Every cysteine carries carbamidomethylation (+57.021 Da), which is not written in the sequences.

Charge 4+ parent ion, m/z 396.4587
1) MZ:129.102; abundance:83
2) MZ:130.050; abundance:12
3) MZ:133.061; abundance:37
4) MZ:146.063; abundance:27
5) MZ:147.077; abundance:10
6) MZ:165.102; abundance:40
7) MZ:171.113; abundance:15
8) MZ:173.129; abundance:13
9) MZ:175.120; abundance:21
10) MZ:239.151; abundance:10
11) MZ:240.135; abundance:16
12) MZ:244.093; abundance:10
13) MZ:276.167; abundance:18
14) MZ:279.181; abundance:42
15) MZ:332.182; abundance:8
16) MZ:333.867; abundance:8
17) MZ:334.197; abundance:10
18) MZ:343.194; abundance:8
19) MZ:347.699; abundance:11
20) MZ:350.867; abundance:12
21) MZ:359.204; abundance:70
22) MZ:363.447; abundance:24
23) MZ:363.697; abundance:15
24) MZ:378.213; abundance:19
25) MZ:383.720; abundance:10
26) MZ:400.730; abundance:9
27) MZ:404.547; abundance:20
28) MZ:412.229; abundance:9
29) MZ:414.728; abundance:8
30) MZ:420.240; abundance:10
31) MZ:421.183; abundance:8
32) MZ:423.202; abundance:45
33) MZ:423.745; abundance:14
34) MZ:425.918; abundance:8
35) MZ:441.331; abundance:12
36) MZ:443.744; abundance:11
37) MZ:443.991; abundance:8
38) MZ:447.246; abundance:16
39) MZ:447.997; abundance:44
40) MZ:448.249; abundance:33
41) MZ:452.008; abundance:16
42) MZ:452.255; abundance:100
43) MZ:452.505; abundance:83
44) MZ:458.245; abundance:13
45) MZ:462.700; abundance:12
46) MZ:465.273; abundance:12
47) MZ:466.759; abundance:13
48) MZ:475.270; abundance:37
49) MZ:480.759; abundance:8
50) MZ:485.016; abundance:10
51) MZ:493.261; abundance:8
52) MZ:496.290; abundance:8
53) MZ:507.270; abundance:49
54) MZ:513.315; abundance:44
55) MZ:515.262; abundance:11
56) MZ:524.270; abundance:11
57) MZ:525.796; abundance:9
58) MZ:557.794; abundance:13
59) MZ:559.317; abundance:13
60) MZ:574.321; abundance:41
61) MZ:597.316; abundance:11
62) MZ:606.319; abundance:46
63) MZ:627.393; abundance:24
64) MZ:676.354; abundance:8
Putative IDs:
1. DQKPTPRHSIM(ox)TR 99%
Molecular formula: C65H111N23O21S
Theoretical neutral mass: 1581.8046 Da
Precursor mass error: +0.7 ppm
Intensity explained: 33%
Cleavages seen: 10 of 12
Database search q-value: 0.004
Protein's organism: Trichoplusia ni
Precursor neutral mass: 1581.806 Da
Peptide ends: one end was not made by the enzyme
Order taken from the database: D1-Q2, P6-R7
Peak assignments: y1 (175.120), y2 (276.167), y3 (423.202), y8(2+) (507.270), y9(2+) (557.794), y10(2+) (606.319), y10(3+) (404.547), y11(3+) (447.246), b2 (244.093), b7(2+) (412.229), b8(2+) (480.759), b9(2+) (524.270), y3-64 (359.204), y5-64 (559.317), y8-64(2+) (475.270), y9-64(2+) (525.796), y10-64(2+) (574.321), y10-18(2+) (597.316), b9-18(2+) (515.262), int. PTPRHS (676.354)

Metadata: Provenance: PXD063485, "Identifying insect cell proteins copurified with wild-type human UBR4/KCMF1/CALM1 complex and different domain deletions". Biological source: Trichoplusia ni. Sample details: strain: High Five cells; material: purified recombinant human UBR4/KCMF1/CALM1 complex with copurified insect proteins; extract: HisTrap affinity and size-exclusion purification. The proteins underwent Asp-N digestion. The instrument in this experiment was Orbitrap Exploris 480; ions were fragmented by HCD.